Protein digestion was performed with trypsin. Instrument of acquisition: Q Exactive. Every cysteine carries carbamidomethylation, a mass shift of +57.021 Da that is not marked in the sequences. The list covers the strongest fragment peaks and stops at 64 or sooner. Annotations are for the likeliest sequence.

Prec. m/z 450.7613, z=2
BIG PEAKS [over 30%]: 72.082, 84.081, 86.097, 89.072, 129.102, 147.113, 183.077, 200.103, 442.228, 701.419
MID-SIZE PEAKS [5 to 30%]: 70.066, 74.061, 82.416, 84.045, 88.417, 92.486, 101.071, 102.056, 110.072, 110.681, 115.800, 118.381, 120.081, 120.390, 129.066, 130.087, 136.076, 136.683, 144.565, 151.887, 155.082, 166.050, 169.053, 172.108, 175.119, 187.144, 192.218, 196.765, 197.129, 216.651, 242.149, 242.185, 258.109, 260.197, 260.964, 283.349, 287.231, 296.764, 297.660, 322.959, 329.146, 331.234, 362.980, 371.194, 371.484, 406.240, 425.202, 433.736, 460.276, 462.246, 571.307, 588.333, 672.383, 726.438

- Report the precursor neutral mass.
  Neutral mass = 2 × (m/z − 1.00728) = 899.508 Da.

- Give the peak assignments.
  {"147.113": "y1+", "260.197": "y2+", "331.234": "y3+", "460.276": "y4+", "588.333": "y5+", "701.419": "y6+", "200.103": "b2+", "129.102": "y1-H2O+", "130.087": "y1-NH3+", "242.185": "y2-H2O+", "571.307": "y5-NH3+", "406.240": "y7-H2O++", "183.077": "b2-NH3+", "172.108": "a2+", "329.146": "int QEA", "371.194": "int IQE", "442.228": "int IQEA", "84.045": "imm. E-H2O", "84.081": "imm. K-NH3", "86.097": "imm. L/I", "101.071": "imm. Q", "102.056": "imm. E"}

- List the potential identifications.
  AQIQEAIK (confidence 99%)

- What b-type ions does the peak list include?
  b2.

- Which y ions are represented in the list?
  y1, y2, y3, y4, y5 and y6.

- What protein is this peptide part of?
  histidine--tRNA ligase (hars, A0A8C4DQZ0), residues 5 to 12.